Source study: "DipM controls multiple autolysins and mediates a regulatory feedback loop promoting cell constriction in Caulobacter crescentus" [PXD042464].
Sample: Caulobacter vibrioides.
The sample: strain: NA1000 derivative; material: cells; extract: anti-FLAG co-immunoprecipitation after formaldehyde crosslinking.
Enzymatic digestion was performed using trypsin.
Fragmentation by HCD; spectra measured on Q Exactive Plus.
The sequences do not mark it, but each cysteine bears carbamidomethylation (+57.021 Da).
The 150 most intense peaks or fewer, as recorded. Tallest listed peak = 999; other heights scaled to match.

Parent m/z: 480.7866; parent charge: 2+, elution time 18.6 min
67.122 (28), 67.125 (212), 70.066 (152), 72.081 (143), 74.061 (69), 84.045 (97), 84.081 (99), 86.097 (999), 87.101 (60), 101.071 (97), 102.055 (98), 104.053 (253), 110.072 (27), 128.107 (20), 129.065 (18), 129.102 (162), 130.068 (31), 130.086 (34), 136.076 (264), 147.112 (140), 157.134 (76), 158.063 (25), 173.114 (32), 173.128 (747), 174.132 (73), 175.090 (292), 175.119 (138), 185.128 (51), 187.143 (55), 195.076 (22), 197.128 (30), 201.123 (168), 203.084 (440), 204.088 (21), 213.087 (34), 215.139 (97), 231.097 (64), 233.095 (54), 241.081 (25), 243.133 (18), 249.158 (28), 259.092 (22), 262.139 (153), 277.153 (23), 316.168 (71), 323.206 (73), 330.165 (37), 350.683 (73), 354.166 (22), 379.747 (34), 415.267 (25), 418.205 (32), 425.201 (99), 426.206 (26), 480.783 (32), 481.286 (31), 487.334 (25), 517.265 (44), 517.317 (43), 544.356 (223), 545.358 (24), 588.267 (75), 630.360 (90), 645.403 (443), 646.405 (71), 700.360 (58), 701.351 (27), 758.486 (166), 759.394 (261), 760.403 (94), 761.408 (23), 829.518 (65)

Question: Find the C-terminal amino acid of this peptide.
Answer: K (lysine).

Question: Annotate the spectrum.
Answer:
147.112 → y1 +K
487.334 → y4 +AIR
544.356 → y5 +G
645.403 → y6 +T
323.206 → y6++
758.486 → y7 +I
379.747 → y7++
829.518 → y8 +A
415.267 → y8++
203.084 → b2 +MA
316.168 → b3 +I
129.102 → y1-H2O
130.086 → y1-NH3
175.090 → a2
480.783 → precursor++
101.071 → int GA-CO
129.065 → int GA
157.134 → int AI-CO
185.128 → int AI
187.143 → int IT-CO
197.128 → int IT-H2O
215.139 → int IT
74.061 → immonium T
84.081 → immonium K-NH3
86.097 → immonium L/I
104.053 → immonium M
87.101 → immonium L/I M+1
204.088 → b2 M+1
481.286 → precursor++ M+1
545.358 → y5 M+1
646.405 → y6 M+1

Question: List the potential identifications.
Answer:
* MAITGAIRK | confident, 99%

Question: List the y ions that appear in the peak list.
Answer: y1, y4, y5, y6, y7 and y8.

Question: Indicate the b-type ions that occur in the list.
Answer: b2 and b3.

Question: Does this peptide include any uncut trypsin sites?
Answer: The enzyme failed to cut after R8, giving a count of 1.